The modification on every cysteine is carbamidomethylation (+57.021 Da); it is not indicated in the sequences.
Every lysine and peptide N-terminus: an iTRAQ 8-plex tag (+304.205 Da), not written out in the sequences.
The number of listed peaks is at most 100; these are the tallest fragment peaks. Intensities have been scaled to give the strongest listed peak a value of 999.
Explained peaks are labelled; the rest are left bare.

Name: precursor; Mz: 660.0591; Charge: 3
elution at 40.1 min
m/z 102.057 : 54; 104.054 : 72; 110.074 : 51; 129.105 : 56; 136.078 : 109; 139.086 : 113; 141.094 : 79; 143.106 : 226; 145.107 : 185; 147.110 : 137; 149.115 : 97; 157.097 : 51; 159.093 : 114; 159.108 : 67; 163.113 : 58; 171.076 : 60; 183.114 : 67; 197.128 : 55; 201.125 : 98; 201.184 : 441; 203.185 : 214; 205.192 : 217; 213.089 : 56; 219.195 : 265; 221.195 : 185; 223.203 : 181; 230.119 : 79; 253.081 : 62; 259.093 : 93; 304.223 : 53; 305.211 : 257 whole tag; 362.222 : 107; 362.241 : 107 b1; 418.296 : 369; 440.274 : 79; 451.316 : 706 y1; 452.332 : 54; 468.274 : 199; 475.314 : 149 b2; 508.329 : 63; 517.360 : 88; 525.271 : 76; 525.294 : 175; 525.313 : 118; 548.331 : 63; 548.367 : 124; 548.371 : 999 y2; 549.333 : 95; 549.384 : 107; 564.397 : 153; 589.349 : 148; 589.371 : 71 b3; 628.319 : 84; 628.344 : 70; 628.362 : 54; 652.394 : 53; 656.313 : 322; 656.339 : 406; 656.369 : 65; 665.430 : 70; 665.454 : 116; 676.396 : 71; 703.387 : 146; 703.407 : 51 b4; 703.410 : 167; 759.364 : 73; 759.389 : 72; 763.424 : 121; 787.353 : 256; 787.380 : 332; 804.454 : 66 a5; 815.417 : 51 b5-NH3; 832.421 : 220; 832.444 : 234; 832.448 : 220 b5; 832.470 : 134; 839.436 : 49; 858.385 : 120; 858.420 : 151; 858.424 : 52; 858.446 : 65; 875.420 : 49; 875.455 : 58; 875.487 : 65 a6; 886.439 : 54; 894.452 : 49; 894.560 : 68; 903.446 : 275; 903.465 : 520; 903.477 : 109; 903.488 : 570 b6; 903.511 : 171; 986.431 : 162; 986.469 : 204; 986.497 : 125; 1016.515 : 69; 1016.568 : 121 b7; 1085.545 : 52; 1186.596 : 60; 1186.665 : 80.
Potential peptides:
1. GLNNEAITSLLPK	high
Modified residues: only the fixed ones
Formula: C74[13C]14H152N22[15N]2O26
Intensity explained: 23%
Bonds covered: 9 of 12
From protein: Vitellogenin domain-containing protein (APOB, A0ABI7X5H2)
Organism: Felis catus
Neutral mass: 1977.155 Da
Residues the ladder does not order: T8-L11

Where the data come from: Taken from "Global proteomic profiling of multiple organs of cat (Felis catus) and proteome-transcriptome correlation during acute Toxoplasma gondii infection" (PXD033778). organism=Felis catus. Conditions of this sample: time: 7 days post-infection. Cleaved with trypsin. The instrument was TripleTOF 5600.